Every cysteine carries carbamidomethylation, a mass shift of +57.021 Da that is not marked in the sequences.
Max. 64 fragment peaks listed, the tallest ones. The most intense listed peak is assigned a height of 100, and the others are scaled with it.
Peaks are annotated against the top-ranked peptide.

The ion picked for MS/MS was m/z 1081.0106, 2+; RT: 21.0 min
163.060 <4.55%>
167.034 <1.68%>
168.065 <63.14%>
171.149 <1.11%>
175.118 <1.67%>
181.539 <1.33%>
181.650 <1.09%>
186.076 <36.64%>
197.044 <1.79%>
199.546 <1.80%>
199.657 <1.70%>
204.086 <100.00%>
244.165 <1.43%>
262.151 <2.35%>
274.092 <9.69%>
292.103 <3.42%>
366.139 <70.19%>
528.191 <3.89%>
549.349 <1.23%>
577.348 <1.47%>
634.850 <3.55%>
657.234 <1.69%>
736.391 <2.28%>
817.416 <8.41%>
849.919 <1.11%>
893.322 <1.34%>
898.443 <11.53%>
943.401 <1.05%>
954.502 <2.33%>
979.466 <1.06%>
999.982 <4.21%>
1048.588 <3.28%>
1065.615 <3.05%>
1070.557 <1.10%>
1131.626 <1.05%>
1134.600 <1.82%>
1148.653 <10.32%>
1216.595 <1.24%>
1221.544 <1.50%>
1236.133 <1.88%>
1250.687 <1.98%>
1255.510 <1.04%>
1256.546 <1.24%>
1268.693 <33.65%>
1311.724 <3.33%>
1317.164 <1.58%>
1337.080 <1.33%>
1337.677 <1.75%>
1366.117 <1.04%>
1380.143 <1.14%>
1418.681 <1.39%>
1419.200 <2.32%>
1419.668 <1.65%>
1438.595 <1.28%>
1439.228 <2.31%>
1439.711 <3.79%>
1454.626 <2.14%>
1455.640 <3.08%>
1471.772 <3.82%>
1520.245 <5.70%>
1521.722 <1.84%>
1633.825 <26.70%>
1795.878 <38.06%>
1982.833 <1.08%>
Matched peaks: y1 +R at 175.12; y2 +S at 262.15; b6 at 577.35; y7-H2O at 736.39; a2 at 171.15; a6 at 549.35; HexNAc-2H2O at 168.07; HexNAc-H2O at 186.08; HexNAc at 204.09; HexHexNAc at 366.14; Hex2HexNAc at 528.19; Y1++ at 634.85; Y3++ at 817.42; Y4++ at 898.44; Y5++ at 979.47; Y0 at 1065.62; Y1 at 1268.69; Y2 at 1471.77; Y3 at 1633.83; Y4 at 1795.88
Assignment: VVLGAHNLSR carrying about 1095 Da of N-glycan of unsettled composition, probability 90%

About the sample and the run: Cleaved with trypsin. Spectra were acquired by HCD fragmentation.